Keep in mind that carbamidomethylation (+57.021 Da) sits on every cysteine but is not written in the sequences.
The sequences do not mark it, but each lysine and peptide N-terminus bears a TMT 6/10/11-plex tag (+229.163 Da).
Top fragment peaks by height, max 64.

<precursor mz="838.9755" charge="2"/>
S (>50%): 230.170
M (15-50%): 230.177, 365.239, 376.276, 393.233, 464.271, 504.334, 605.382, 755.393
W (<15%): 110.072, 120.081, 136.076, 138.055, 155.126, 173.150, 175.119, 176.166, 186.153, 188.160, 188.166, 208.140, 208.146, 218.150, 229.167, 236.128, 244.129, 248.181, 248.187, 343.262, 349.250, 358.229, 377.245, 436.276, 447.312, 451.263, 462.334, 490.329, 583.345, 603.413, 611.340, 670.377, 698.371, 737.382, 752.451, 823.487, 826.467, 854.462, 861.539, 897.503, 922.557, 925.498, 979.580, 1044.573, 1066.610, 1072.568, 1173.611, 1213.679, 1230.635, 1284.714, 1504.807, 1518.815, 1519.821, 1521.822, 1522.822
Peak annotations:
- y(1), 376.28
- y(2), 447.31
- y(3), 504.33
- y(4), 605.38
- y(5), 752.45
- y(6), 823.49
- y(7), 922.56
- y(8), 979.58
- y(9), 1066.61
- y(10), 1213.68
- y(11), 1284.71
- b(1), 393.23
- b(2), 464.27
- b(3), 611.34
- b(4), 698.37
- b(5), 755.39
- b(6), 854.46
- b(7), 925.50
- b(8), 1072.57
- b(9), 1173.61
- b(10), 1230.64
- b(5)-H2O, 737.38
- a(1), 365.24
- a(2), 436.28
- a(3), 583.35
- a(4), 670.38
- a(6), 826.47
- a(7), 897.50
- a(8), 1044.57
- internal SGV, 244.13
- immonium F, 120.08
- immonium Y, 136.08
- intact tag, 230.17
Interpretation: YAFSGVAFTGAK
Confidence: firm
Modified residues: only the fixed ones; Chemical formula: C74[13C]8H123N15[15N]2O20; Calculated monoisotopic mass: 1675.9339 Da; Precursor error: +1.5 ppm; Matched intensity: 73%; Cleavages seen: 11 of 11; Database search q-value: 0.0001; Measured neutral mass: 1675.936 Da

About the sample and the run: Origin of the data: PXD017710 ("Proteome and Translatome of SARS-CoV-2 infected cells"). Sample species: Homo sapiens. Protease used: trypsin. Instrument: Q Exactive HF (fragmentation by HCD).